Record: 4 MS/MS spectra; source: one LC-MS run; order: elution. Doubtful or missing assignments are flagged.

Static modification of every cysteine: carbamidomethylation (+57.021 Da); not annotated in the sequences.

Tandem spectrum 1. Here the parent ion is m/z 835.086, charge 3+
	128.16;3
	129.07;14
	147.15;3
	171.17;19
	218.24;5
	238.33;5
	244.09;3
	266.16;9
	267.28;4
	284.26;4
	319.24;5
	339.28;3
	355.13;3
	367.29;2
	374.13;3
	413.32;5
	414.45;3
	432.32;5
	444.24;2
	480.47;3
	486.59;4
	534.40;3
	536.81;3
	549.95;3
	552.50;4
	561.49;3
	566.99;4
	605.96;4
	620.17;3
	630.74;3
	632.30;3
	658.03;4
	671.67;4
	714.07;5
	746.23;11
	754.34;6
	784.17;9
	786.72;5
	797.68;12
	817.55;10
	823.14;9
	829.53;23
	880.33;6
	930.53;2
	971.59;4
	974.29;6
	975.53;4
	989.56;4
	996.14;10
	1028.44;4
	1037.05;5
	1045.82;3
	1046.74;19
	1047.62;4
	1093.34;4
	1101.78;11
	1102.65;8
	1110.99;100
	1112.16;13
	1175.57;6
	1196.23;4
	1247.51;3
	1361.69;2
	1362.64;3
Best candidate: (+42.01)-LKETTERLEDEEEINAELTAK
Estimated confidence: 85%
Modifications: acetylation on the N-terminus
Chemical formula: C105H175N27O43
Bonds covered: 10 of 20
Precursor neutral mass: 2502.236 Da
Residues the ladder does not order: L1-K2, T4-E9, D10-E13, I14-N15
Assignments: 128.16 is a1, 129.07 is y1-H2O, 147.15 is y1, 218.24 is y2, 266.16 is b2-H2O, 284.26 is b2, 319.24 is y3, 413.32 is b3, 432.32 is y4, 561.49 is y5, 632.30 is y6, 746.23 is y13(2+) or y7, 823.14 is b13(2+), 829.53 is prec-H2O(3+), 971.59 is y9-NH3, 1093.34 is b18(2+), 1101.78 is y19-H2O(2+), 1110.99 is y19(2+), 1361.69 is y12

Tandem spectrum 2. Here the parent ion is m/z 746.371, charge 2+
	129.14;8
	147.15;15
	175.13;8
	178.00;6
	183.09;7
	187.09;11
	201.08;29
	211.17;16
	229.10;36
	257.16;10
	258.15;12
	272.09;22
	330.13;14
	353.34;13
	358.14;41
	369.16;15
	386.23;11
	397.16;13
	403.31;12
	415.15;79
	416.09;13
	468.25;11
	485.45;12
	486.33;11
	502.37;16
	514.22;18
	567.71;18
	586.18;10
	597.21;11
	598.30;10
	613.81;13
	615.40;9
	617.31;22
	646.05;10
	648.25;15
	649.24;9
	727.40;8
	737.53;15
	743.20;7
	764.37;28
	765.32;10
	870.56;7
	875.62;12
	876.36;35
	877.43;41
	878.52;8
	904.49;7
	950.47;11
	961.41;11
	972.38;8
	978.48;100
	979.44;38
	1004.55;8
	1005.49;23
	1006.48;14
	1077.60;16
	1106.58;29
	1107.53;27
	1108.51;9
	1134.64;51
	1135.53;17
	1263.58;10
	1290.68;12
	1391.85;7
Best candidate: (+42.01)-DAEGVTLFDVQQK
Estimated confidence: 80%
Precursor neutral mass: 1490.727 Da
Assignments: 129.14 is y1-H2O, 147.15 is y1, 201.08 is a2, 211.17 is b2-H2O, 229.10 is b2, 257.16 is y2-H2O, 258.15 is y2-NH3, 330.13 is a3, 358.14 is b3, 386.23 is y3-NH3, 397.16 is b4-H2O, 403.31 is y3, 415.15 is b4, 416.09 is b4 13C, 502.37 is y4, 514.22 is b5, 597.21 is b6-H2O, 615.40 is b6, 617.31 is y5, 737.53 is prec-H2O(2+), 764.37 is y6, 765.32 is y6 13C, 877.43 is y7, 878.52 is y7 13C, 972.38 is b9-H2O, 978.48 is y8, 979.44 is y8 13C, 1077.60 is y9, 1134.64 is y10, 1135.53 is y10 13C, 1263.58 is y11

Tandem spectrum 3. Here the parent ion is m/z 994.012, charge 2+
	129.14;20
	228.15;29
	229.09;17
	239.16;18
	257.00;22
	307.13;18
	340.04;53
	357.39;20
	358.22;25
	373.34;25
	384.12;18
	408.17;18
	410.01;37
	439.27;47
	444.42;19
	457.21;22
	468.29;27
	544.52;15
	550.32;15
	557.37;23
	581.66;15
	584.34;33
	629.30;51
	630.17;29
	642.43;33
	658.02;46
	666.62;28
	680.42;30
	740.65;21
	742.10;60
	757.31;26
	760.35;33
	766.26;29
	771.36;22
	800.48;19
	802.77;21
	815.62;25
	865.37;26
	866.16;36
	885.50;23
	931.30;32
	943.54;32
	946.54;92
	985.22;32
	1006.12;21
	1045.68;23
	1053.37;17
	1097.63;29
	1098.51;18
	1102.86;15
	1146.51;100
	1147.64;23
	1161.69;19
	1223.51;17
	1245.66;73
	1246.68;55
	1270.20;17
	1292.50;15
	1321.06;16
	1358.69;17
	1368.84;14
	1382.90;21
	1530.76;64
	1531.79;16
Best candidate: (+42.01)-DVTVGDIVTVGECRPLSK
Estimated confidence: 85%
Modifications: acetylation on the N-terminus
Chemical formula: C84H143N23O30S
Bonds covered: 10 of 17
Species: Danio rerio
Precursor neutral mass: 1986.009 Da
Residues the ladder does not order: D1-V2, G5-D6, G11-E12, C13-R14, P15-K18
Assignments: 129.14 is y1-H2O, 239.16 is b2-H2O, 257.00 is b2, 340.04 is b3-H2O, 358.22 is b3, 439.27 is b4-H2O, 444.42 is y4, 457.21 is b4, 629.30 is b6, 742.10 is b7, 760.35 is y6, 766.26 is y14(2+), 815.62 is y15(2+), 866.16 is y16(2+), 946.54 is y8, 985.22 is prec-H2O(2+), 1045.68 is y9, 1146.51 is y10, 1147.64 is y10 13C, 1245.66 is y11, 1246.68 is y11 13C, 1358.69 is y12, 1530.76 is y14, 1531.79 is y14 13C

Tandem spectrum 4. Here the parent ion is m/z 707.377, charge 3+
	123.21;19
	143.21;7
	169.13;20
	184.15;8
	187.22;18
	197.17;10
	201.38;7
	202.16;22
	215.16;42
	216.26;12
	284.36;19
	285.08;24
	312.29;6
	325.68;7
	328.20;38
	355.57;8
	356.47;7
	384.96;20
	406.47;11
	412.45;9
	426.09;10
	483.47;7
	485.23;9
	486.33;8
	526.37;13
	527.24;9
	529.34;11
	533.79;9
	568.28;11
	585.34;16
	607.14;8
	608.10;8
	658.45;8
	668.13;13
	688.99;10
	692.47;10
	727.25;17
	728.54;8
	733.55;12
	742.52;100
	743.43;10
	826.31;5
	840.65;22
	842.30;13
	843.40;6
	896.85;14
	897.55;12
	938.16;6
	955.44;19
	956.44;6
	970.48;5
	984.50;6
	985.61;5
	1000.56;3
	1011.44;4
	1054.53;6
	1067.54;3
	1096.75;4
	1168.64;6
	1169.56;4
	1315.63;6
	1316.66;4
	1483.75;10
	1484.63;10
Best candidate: DVILPVPAFNVIN(+0.98)GGSHAGNK
Estimated confidence: 85%
Next best: DVILPVPAFNVINGGSHAGN(+0.98)K [10%]
The peaks do not settle the modification site.
Modifications: deamidation on N13
Chemical formula: C95H150N26O29
Bonds covered: 11 of 20
Precursor neutral mass: 2119.109 Da
Residues the ladder does not order: D1-V2, P5-V6, P7-A8, G14-S16, H17-K21
Assignments (top candidate): 187.22 is a2, 197.17 is b2-H2O, 215.16 is b2, 328.20 is b3, 526.37 is y5, 533.79 is b10(2+), 658.45 is y13(2+), 727.25 is y8, 733.55 is y15-H2O(2+), 742.52 is y15(2+), 840.65 is y17(2+), 842.30 is y9, 843.40 is y9 13C, 896.85 is y18(2+), 955.44 is y10, 956.44 is y10 13C, 1054.53 is y11, 1168.64 is y12, 1169.56 is y12 13C, 1315.63 is y13, 1316.66 is y13 13C, 1483.75 is y15, 1484.63 is y15 13C

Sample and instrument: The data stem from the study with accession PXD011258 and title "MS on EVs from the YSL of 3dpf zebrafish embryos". The sample is from Danio rerio. The peptides result from digestion with trypsin. How were the spectra acquired? On LTQ Orbitrap, using HCD. Fragment tolerance: 0.5 m/z.